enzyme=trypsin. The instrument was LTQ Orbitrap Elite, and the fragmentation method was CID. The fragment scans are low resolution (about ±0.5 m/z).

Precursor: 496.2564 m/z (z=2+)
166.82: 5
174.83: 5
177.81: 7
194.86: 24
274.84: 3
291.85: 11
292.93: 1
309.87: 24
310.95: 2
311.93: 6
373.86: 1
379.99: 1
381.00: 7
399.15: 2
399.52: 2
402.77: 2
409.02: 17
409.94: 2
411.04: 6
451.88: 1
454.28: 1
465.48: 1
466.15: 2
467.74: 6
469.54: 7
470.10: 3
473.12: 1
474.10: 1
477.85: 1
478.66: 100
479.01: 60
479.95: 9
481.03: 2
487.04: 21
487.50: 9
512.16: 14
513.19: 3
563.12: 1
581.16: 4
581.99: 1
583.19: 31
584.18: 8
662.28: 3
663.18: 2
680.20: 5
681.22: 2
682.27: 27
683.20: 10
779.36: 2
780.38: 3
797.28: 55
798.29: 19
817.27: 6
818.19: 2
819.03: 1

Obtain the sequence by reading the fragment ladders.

Precursor m/z 496.2564, charge 2+, neutral mass 990.498 Da.

y series from the C-terminal end, starting value H2O + H+ (19.018):
y1 174.83: +155.81 = R
y2 311.93: +137.10 = H
y3 411.04: +99.11 = V
y4 512.16: +101.12 = T
y5 583.19: +71.03 = A
y6 682.27: +99.08 = V
y7 797.28: +115.01 = D
Final y -> MH+: 194.23 = a gap that could be G + H, or P + P

b-ion series, N-terminus onward, starting at 1.007 (a proton):
b2 194.86: +193.85 = a gap that could be G + H, or P + P
b3 309.87: +115.01 = D
b4 409.02: +99.15 = V
b6 581.16: +172.14 = a gap that could be A + T, or D + G
b7 680.20: +99.04 = V
b8 817.27: +137.07 = H
Delta mass, final b ion to full peptide (MH+ minus water): 156.22 = R

Putting the steps together: <gap 193.85>DVATVHR. This is not a full sequence.

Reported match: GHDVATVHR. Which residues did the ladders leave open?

The gap of 193.85 is GH, calculated 194.080.
Peptide mass: 990.500 Da (calculated).

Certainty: 99%
Ions assigned:
  797.28 y7
  583.19 y5
  682.27 y6
  309.87 b3
  194.86 b2
  487.04 precursor-H2O++
  798.29 y7 isotope
  409.02 b4
  512.16 y4
  291.85 b3-H2O or y5++
  683.20 y6 isotope
  584.18 y5 isotope
  381.00 a4
  817.27 b8
  411.04 y3
  311.93 y2
  467.74 y8++
  174.83 y1
  680.20 b7
  581.16 b6
  513.19 y4 isotope
  662.28 b7-H2O
  779.36 y7-H2O
  409.94 b4 isotope
  818.19 b8 isotope
  681.22 b7 isotope
  581.99 b6 isotope